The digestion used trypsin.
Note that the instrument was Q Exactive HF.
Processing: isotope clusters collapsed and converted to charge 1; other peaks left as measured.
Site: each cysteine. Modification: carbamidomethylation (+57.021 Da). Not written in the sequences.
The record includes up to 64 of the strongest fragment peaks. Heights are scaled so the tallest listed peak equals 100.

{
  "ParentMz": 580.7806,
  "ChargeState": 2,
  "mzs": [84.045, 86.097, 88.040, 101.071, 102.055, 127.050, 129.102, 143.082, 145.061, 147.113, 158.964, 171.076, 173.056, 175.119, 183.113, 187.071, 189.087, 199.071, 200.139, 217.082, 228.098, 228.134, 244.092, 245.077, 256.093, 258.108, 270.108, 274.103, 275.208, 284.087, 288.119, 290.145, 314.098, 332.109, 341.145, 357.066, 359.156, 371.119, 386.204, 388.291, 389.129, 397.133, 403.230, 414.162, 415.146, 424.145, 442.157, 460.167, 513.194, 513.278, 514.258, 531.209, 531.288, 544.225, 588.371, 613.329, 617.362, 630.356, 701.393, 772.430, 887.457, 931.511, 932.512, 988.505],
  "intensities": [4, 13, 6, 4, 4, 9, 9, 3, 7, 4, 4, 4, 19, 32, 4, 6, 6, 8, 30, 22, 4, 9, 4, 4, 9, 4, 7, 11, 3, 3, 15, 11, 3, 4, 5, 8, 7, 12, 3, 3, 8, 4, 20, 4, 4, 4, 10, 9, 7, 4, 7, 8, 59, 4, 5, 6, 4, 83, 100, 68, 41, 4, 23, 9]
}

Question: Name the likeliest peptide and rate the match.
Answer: GDTDAAVQLDR (secure)

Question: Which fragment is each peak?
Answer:
mz,ion
84.045,Q-NH3 immonium
86.097,L/I immonium
88.040,D immonium
101.071,Q immonium
143.082,int(AA)
145.061,a2
173.056,b2
175.119,y1
187.071,int(DA)
189.087,int(DT-CO)
199.071,int(DT-H2O)
200.139,int(VQ-CO)
217.082,int(DT)
228.134,int(VQ)
256.093,b3-H2O
258.108,int(DAA)
270.108,int(TDA-H2O)
274.103,b3
288.119,int(TDA)
290.145,y2
314.098,int(DTD-H2O)
332.109,int(DTD)
359.156,int(TDAA)
371.119,b4-H2O
386.204,y3-NH3
389.129,b4
403.230,y3
442.157,b5-H2O
460.167,b5
513.194,b6-H2O
513.278,y4-H2O
514.258,y4-NH3
531.209,b6
531.288,y4
613.329,y5-NH3
630.356,y5
701.393,y6
772.430,y7
887.457,y8
988.505,y9

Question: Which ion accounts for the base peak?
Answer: The signal at m/z 701.393 corresponds to y6, namely the last 6 residues (AVQLDR), charge 1+.

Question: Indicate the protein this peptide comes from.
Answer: Putative Surface associated S-layer protein (NCAV_0187, A0A2K5AP30), residues 184 to 194.